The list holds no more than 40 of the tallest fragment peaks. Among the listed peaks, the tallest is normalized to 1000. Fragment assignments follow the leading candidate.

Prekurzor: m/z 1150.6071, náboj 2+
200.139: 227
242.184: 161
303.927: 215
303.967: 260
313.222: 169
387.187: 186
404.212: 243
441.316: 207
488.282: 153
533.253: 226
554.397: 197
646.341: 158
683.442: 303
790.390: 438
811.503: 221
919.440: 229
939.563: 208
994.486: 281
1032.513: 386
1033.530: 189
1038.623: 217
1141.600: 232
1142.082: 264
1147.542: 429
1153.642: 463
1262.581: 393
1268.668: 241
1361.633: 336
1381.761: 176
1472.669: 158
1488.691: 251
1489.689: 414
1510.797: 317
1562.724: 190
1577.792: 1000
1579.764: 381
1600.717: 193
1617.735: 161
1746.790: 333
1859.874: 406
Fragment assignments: 404.21: y3, 533.25: y4, 646.34: y5, 790.39: y7, 919.44: y8, 1032.51: y9, 1147.54: y10, 1262.58: y11, 1361.63: y12, 1489.69: y13, 1617.74: y14, 1746.79: y15, 1859.87: y16, 994.49: y17^2, 200.14: b2, 313.22: b3, 441.32: b4, 554.40: b5, 683.44: b6, 811.50: b7, 939.56: b8, 1038.62: b9, 1153.64: b10, 1268.67: b11, 1381.76: b12, 1510.80: b13, 387.19: y3-17, 1472.67: y13-17, 1600.72: y14-17, 1141.60: prec-18^2, 1142.08: prec-17^2, 242.18: int(KI)
Matches:
1. AKIKLEQQVDDLEGSLEQEK [almost certain]
Formula: C98H166N26O37
Backbone bonds with an ion: 15 of 19

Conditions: The sample under study is from Mus musculus. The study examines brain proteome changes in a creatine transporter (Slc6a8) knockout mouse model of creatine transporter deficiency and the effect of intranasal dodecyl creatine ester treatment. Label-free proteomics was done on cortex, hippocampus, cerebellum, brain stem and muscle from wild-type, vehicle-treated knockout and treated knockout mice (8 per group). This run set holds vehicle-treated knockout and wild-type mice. The protein sample was treated with trypsin for digestion. Run on Q Exactive HF, fragmented with HCD.